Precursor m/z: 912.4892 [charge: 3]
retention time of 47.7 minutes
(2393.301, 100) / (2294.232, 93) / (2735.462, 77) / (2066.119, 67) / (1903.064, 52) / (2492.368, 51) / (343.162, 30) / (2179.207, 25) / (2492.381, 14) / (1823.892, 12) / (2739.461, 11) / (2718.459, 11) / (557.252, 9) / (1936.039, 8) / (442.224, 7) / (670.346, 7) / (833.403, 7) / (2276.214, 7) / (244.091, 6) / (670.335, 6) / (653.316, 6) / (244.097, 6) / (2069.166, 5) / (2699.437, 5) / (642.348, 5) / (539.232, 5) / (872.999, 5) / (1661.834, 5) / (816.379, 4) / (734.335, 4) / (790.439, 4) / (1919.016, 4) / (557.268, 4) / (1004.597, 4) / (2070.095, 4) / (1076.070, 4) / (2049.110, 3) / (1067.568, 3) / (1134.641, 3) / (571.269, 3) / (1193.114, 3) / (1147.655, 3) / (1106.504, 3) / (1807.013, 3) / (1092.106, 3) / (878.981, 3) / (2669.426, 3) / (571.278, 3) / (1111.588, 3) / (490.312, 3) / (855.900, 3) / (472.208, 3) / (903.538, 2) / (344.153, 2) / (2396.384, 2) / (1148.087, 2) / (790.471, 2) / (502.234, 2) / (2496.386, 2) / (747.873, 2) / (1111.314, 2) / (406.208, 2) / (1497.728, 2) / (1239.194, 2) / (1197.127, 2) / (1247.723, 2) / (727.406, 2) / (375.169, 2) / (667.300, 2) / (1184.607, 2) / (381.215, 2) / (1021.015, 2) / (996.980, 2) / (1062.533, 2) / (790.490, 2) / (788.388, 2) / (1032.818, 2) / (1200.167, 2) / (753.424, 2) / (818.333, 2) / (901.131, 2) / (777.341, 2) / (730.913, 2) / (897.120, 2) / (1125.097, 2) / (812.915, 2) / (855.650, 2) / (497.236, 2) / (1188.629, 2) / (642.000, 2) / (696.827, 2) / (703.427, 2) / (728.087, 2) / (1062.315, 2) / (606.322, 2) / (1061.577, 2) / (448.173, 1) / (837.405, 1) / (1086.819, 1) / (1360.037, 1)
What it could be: {"NEVVDIYPTQVKDVMTISSKEVLK": "high"}
Elemental formula: C121H203N29O40S | Bonds covered: 10 of 23 | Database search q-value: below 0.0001 | From protein: T9SS C-terminal target domain-containing protein (D1632_17690, A0A3M7L7F5) | Position in protein: 200-223 | Species: Chryseobacterium nematophagum | Order not shown by the fragments: N1-E2, P8-M15, S19-K24
Fragment matches: 703.43 is y6 | 790.47 is y7 | 903.54 is y8 | 1004.60 is y9 | 1903.06 is y17 | 2066.12 is y18 | 2179.21 is y19 | 2294.23 is y20 | 2393.30 is y21 | 2492.37 is y22 | 244.09 is b2 | 343.16 is b3 | 442.22 is b4 | 557.25 is b5 | 670.35 is b6 | 833.40 is b7 | 730.91 is y13-17^2 | 2049.11 is y18-17 | 2276.21 is y20-18 | 1188.63 is y21-17^2 | 653.32 is b6-17 | 816.38 is b7-17 | 642.35 is a6 | 2735.46 is precursor

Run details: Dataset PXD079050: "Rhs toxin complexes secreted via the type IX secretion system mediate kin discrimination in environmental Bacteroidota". The sample derives from Chryseobacterium nematophagum. Experimental condition: material: culture supernatant (secreted proteins); genotype: wild type; time: overnight culture; extract: TCA precipitation. The proteins had been digested by trypsin. Spectrometer: timsTOF HT.